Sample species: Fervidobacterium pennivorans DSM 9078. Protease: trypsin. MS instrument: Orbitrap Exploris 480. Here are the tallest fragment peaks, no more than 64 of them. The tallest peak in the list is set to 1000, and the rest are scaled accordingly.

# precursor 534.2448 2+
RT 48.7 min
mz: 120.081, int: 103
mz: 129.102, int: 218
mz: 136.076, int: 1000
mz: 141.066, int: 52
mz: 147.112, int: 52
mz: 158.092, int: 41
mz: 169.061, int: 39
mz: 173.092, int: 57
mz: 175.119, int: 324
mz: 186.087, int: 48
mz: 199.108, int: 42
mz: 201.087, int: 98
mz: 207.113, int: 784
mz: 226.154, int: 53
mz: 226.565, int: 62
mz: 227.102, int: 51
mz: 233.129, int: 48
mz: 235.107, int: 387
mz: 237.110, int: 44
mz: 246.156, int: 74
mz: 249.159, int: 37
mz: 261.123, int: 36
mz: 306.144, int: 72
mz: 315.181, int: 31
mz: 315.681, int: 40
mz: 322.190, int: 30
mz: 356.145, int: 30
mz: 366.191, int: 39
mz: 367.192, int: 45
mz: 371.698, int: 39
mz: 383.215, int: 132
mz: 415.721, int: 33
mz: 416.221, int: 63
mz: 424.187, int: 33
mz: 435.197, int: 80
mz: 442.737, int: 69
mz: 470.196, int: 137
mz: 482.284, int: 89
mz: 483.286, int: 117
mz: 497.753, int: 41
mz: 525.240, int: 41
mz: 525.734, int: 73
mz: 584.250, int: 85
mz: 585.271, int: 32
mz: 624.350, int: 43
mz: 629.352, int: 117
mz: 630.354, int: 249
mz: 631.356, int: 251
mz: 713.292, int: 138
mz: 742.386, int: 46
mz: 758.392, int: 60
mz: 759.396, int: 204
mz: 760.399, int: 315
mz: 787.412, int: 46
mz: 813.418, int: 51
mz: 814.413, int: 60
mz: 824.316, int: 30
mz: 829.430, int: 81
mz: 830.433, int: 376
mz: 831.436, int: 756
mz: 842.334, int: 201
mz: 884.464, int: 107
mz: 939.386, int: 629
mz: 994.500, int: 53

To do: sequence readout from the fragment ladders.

Charge 2+ and m/z 534.2448 put the neutral mass of the precursor at 1066.475 Da.

y series, read from the C-terminus, starting from water plus a proton (19.018):
y1 175.119: +156.101 = R
y 584.250: +409.131 = an unresolved gap
y 713.292: +129.042 = E
y 842.334: +129.042 = E
y 939.386: +97.052 = P
Delta mass, final y ion to intact peptide (MH+): 128.10 = K

From these steps alone: KPEE<409.131>R.

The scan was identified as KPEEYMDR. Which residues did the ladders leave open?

Gap 409.131 -> YMD (409.131)
Total: 1066.475 Da calculated, 1066.475 Da from the precursor.

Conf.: 0.99
Peaks accounted for: 175.12 (y(1)) | 584.25 (y(4)) | 713.29 (y(5)) | 842.33 (y(6)) | 939.39 (y(7)) | 470.20 (y(7)++) | 226.15 (b(2)) | 158.09 (y(1)-NH3) | 824.32 (y(6)-H2O) | 525.24 (precursor-H2O++) | 525.73 (precursor-NH3++) | 356.15 (int. PEE) | 136.08 (Imm-Y)